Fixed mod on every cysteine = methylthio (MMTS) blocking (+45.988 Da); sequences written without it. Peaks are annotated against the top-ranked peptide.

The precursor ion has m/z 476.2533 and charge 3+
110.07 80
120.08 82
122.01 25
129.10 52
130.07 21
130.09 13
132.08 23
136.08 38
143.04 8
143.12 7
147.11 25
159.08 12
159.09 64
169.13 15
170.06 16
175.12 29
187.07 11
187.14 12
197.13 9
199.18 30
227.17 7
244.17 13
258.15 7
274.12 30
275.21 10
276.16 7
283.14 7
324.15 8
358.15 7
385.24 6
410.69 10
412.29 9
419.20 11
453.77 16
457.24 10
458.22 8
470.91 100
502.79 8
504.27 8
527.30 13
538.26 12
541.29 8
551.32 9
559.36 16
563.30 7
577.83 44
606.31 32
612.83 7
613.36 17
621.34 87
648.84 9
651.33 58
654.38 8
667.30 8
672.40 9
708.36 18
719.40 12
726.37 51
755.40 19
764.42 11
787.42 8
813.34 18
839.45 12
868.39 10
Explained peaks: 147.11 is y1+ | 275.21 is y2+ | 606.31 is y5+ | 719.40 is y6+ | 868.39 is y7+ | 412.29 is b4+ | 559.36 is b5+ | 708.36 is b6+ | 129.10 is y1-H2O+ | 130.09 is y1-NH3+ | 120.08 is F immonium
Likeliest peptide: KAVLFCLSEDKK (confident)
Modified residues: only the fixed ones; Elemental formula: C63H107N15O18S2; Monoisotopic mass: 1425.7360 Da; Mass error: +1.5 ppm; Explained intensity: 21%; Bond coverage: 6 of 11

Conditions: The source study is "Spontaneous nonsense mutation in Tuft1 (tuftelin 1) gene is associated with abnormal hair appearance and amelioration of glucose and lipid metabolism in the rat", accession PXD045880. Taxonomy: Rattus norvegicus. Sample details: strain: BXH6 recombinant inbred; material: liver; genotype: wild type. enzyme=trypsin. The instrument was Orbitrap Exploris 480, and the fragmentation method was HCD.